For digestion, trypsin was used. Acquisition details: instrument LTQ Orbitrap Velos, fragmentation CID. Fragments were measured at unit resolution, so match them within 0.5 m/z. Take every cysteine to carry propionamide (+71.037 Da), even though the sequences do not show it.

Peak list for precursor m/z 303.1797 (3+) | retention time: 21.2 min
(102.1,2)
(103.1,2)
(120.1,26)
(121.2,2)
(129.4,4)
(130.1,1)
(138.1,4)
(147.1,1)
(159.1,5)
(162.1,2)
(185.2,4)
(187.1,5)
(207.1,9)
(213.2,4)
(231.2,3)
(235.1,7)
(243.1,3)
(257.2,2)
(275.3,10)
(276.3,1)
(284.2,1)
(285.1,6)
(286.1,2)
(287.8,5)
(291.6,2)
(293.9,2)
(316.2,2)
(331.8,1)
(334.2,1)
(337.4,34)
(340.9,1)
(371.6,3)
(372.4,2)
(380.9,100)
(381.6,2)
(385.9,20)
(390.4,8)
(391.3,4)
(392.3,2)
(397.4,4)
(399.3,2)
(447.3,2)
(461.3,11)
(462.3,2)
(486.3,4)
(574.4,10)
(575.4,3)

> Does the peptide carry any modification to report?
Nope.

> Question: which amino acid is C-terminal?
Lysine (K)

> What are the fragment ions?
imm(F) 120.1, y2²⁺ 138.1, a2 207.1, y4²⁺ 231.2, b2 235.1, y2 275.3, y5²⁺ 287.8, b3-H2O 316.2, y6²⁺ 337.4, y7²⁺ 380.9, y3 390.4, b4 447.3, y4 461.3, y4 13C 462.3, y5 574.4, y5 13C 575.4

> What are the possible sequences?
* FSVLADKK | 99%

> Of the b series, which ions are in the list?
b2 and b4.

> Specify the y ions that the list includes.
y2, y3, y4, y5, y6 and y7.

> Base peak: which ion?
The ion at m/z 380.9 is y7²⁺, corresponding to the last 7 residues (SVLADKK), charge 2+.

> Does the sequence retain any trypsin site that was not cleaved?
1; cleavage was missed after K7.